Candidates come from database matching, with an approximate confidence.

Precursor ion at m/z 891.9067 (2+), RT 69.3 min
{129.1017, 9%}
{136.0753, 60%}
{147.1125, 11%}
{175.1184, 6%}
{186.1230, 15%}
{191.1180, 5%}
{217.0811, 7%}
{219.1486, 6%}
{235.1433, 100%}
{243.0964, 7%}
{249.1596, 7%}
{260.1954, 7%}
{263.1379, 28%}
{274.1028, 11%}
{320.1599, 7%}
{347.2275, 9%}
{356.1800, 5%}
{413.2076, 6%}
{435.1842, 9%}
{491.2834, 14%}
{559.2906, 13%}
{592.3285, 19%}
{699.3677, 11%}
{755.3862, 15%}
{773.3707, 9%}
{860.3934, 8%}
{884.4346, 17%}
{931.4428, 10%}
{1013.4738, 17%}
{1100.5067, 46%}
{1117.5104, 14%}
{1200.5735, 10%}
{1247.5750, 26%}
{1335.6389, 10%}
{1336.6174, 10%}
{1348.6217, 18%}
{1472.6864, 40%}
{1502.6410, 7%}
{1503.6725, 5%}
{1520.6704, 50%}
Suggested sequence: YVGDTFSEEYTGSSLK 0.99
PTMs: none
Chemical formula: C79H115N17O30
Calculated mass: 1781.7996 Da
Precursor mass error: -0.4 ppm
Intensity explained: 70%
Taxon: Homo sapiens
Stretches of unproven order: Y1-V2, G12-S13
Annotation: y1-H2O 129.1017, imm(Y) 136.0753, y1 147.1125, internal DT 217.0811, a2 235.1433, y2 260.1954, b2 263.1379, internal GDT 274.1028, b3 320.1599, y3 347.2275, b4 435.1842, y5 491.2834, y6 592.3285, y7 755.3862, y8 884.4346, y9 1013.4738, y10 1100.5067, y11 1247.5750, y12 1348.6217, y14 1520.6704

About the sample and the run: The sample originates from Homo sapiens. The sample: strain: K562; treatment: none (nuclear proteome); extract: nuclear extract, FASP digest; method: label-free, SAX fractionation; fraction: SAX pH 3. Frag. method: HCD.